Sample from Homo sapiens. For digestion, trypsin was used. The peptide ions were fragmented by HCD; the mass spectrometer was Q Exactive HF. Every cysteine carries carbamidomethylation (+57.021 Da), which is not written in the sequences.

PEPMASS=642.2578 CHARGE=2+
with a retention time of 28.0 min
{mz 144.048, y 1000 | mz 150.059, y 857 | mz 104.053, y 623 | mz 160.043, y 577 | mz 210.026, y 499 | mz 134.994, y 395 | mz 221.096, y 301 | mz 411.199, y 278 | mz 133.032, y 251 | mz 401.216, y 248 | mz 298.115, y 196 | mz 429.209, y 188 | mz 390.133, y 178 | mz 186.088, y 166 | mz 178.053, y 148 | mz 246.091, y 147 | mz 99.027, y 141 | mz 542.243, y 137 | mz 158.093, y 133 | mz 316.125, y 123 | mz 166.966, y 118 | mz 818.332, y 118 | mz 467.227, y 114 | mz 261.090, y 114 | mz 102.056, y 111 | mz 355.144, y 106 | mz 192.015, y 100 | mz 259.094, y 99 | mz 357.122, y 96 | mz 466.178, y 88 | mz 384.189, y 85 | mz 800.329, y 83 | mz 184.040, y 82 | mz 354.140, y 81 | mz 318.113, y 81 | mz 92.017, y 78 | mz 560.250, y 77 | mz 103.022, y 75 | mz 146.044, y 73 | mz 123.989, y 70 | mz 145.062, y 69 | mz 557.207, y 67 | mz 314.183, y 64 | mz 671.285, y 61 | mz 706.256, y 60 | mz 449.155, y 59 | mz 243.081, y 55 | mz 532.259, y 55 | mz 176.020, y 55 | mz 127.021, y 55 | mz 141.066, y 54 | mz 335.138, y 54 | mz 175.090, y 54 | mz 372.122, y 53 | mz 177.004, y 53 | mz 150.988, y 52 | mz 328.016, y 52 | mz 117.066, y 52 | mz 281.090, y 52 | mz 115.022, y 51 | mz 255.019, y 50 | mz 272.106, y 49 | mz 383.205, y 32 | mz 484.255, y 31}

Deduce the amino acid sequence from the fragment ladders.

Precursor: m/z 642.2578; charge: 2+; neutral mass: 1282.501 Da.

The y series is read from the C-terminus and starts from water plus a proton (19.018):
y1 150.059: +131.041 = M
y2 221.096: +71.037 = A
y3 335.138: +114.042 = N
y4 466.178: +131.040 = M
Mass difference, last y ion to MH+: 817.33 = an open gap

Reading from the N-terminal end, the b series starts at a proton (1.007):
b2 145.062: +144.055 = possibly G + S
b 316.125: +171.063 = possibly G + N
b 429.209: +113.084 = L/I
b 560.250: +131.041 = M
b 818.332: +258.082 = a mass that would fit E + E

Sequence with mass gaps: [144.055 Da][171.063 Da]LM[258.082 Da]MNAM. Leu and Ile weigh the same, so both are written L.

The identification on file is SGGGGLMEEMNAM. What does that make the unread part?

Gap 144.055 -> SG (144.053)
Gap 171.063 -> GGG (171.064)
Gap 258.082 -> EE (258.085)
Calculated mass 1282.499 Da; observed 1282.501 Da.

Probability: 0.99
Peak annotations: 102.056: imm. E | 104.053: imm. M | 117.066: a2 | 145.062: b2 | 150.059: y1 | 221.096: y2 | 298.115: b5-H2O | 316.125: b5 | 318.113: y3-NH3 | 335.138: y3 | 372.122: internal-MEE-H2O | 390.133: internal-MEE | 401.216: a6 | 411.199: b6-H2O | 429.209: b6 | 449.155: y4-NH3 | 466.178: y4 | 542.243: b7-H2O | 560.250: b7 | 671.285: b8-H2O | 706.256: y6-H2O | 800.329: b9-H2O | 818.332: b9